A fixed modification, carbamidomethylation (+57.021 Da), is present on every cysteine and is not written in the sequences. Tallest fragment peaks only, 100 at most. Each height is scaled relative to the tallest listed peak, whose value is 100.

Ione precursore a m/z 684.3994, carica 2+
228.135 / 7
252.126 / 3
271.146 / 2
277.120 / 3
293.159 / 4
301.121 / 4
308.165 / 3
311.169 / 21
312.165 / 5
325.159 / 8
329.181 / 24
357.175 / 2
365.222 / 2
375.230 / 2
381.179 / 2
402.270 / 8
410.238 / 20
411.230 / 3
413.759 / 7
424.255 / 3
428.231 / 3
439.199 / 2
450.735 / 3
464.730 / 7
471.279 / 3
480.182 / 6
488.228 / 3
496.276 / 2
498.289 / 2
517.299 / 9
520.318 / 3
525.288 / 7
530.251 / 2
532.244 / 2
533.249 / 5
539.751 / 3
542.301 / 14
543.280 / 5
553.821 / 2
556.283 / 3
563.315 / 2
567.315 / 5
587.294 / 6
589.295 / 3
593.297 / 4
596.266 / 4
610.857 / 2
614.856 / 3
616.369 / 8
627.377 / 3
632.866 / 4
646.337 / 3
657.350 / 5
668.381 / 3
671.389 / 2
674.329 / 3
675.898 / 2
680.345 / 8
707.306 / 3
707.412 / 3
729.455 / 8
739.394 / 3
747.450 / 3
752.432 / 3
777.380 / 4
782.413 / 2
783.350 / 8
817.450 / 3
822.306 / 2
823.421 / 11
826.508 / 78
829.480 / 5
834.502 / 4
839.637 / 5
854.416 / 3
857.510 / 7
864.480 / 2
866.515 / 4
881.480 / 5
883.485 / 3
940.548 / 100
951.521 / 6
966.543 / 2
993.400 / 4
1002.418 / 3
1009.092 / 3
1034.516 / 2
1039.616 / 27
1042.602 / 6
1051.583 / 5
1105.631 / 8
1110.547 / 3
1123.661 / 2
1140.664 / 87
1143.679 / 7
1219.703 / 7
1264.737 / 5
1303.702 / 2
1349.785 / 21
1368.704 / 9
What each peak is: y9 = 940.548, y11 = 1140.664, y8 = 826.508, y10 = 1039.616, b3 = 329.181, b3-H2O = 311.169, b4-H2O = 410.238, b5 = 542.301, y5 = 517.299, y4 = 402.270, y6 = 616.369, y7 = 729.455, y8++ = 413.759, b2 = 228.135, int(PLVDAA) = 567.315, b4-NH3 = 411.230, y12++ = 627.377, int(VNPL) = 424.255, b7 = 752.432, y10++ = 520.318, y7++ = 365.222, parent-NH3++ = 675.898, b9 = 966.543, int(PLVDA) = 496.276, int(VDAA) = 357.175
Best match: NITVNPLVDAALK
Estimated probability: 0.99
Formula: C61H106N16O19
Mass error: +1.6 ppm
Explained intensity: 59%
Bond coverage: 9 of 12
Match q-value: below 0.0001
From protein: AsmA-like C-terminal region (SAMN05444388_101196, A0A1M5G061)
Observed mass: 1366.784 Da

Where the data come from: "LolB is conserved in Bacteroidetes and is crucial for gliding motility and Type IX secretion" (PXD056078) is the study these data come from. The sample was sourced from Flavobacterium johnsoniae. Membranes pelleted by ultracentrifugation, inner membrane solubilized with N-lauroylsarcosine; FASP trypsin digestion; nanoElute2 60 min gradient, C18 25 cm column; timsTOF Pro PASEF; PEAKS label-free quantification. The peptides result from digestion with trypsin. Analysis was carried out on timsTOF Pro.